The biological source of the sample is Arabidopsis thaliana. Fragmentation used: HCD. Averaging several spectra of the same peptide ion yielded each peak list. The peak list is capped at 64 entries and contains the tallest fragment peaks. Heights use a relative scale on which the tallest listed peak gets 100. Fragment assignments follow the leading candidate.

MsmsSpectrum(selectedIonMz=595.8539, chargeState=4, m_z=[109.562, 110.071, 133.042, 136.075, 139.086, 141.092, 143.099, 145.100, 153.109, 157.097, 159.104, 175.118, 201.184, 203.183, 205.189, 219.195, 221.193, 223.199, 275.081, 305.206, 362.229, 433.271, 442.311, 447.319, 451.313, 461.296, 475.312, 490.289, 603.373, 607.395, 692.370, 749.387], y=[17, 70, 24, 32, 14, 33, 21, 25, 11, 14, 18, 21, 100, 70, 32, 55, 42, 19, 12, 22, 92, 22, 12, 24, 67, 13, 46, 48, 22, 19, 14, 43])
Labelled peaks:
- y1 +K[iTRAQ8plex], 451.313
- y2²⁺ +K[iTRAQ8plex], 442.311
- b1 +[iTRAQ8plex]-G, 362.229
- b2 +L, 475.312
- b4 +C[Carbamidomethyl]G, 692.370
- b5 +G, 749.387
- a2, 447.319
- internal C[Carbamidomethyl]GG, 275.081
- imm. C(cam), 133.042
- tag ion, 305.206
Peptide: [iTRAQ8plex]-GLC[Carbamidomethyl]GGFNNFIIK[iTRAQ8plex]K[iTRAQ8plex]
Est. probability: 0.99
Share of listed intensity explained: 33%; Backbone bonds with an ion: 6 of 12; Species: Arabidopsis thaliana; Residues whose order the peaks leave open: C3-G4, F6-I11